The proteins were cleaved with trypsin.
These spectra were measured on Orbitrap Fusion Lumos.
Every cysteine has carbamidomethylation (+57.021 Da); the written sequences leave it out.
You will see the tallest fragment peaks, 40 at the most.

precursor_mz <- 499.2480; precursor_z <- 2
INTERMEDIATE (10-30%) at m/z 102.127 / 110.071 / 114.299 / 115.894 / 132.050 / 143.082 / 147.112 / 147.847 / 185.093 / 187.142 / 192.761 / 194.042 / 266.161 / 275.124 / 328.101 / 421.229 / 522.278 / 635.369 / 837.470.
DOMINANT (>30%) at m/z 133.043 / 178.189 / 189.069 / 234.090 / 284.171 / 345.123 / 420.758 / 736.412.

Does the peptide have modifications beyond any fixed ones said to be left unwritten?
The answer is no.

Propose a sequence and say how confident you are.
CTTLTHHK
Probability: 0.99
Other contenders: n/a

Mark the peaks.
[(110.071, "immonium H"), (133.043, "a1"), (147.112, "y1"), (234.090, "a2"), (266.161, "y2-H2O"), (275.124, "int(HH)"), (284.171, "y2"), (345.123, "b3-H2O"), (421.229, "y3"), (522.278, "y4"), (635.369, "y5"), (736.412, "y6"), (837.470, "y7")]

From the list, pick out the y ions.
y1, y2, y3, y4, y5, y6 and y7.

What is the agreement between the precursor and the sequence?
theoretical_mz=499.2478; error=+0.3 ppm.

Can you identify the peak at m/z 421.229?
m/z 421.229 corresponds to y3, i.e. the last 3 residues (HHK), charge 1+.

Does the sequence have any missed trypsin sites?
None were missed.